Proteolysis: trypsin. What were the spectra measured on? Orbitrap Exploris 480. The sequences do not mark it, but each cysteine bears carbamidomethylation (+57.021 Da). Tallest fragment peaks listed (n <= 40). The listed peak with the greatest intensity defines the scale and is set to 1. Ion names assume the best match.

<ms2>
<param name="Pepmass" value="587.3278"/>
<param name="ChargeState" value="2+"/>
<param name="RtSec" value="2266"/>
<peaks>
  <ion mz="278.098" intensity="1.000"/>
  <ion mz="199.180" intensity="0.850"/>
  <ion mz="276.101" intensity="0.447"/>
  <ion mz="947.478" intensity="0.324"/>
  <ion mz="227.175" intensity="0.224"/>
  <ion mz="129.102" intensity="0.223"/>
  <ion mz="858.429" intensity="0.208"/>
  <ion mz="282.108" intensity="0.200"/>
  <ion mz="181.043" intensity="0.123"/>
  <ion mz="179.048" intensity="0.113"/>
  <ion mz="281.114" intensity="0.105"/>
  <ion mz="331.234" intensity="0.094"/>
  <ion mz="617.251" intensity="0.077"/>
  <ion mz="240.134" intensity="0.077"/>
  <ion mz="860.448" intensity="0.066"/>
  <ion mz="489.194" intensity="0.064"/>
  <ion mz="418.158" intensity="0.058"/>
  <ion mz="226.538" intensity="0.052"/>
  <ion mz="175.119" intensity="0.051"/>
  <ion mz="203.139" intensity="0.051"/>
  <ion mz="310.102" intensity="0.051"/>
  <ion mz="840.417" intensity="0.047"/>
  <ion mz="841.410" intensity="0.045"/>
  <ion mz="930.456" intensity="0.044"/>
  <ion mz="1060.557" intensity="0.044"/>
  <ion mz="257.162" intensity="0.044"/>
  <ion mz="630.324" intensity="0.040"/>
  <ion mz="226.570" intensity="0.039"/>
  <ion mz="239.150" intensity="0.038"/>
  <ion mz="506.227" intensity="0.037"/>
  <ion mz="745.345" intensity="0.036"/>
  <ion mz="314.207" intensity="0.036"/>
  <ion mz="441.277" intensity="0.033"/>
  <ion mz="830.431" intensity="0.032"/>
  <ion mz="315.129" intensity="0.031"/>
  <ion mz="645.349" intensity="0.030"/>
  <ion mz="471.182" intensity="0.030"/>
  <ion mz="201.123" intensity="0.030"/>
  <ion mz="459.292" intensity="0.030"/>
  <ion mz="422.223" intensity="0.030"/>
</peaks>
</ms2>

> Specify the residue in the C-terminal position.
That is alanine (A).

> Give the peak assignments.
m/z 203.139: y2 +LA
m/z 331.234: y3 +K
m/z 459.292: y4 +Q
m/z 860.448: y8
m/z 947.478: y9 +S
m/z 1060.557: y10 +I
m/z 227.175: b2 +II
m/z 314.207: b3 +S
m/z 930.456: y9-17
m/z 199.180: a2
m/z 315.129: internal QDA
m/z 418.158: internal SSQD

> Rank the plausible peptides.
  IISSQDAQKLA: confident

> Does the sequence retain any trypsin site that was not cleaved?
1 missed: after K9.